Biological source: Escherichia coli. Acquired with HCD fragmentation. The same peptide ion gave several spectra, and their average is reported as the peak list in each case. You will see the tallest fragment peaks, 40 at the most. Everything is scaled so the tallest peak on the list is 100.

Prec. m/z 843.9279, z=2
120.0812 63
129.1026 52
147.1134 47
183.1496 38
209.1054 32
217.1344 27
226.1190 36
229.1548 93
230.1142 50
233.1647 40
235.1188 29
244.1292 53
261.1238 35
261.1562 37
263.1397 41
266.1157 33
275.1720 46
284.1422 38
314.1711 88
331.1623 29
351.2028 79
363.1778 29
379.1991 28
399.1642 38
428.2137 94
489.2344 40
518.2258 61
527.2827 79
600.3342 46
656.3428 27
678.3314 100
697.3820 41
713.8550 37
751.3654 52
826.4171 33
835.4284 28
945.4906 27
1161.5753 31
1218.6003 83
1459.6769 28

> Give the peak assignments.
147.1134: y1 | 275.1720: y3 | 945.4906: y8 | 1161.5753: y10 | 1218.6003: y11 | 678.3314: y12++ | 713.8550: y13++ | 261.1562: b2 | 129.1026: y1-H2O | 233.1647: a2 | 835.4284: precursor-NH3++ | 120.0812: F immonium

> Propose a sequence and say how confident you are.
FLAHGSEWLELEGAK
Match confidence: very strong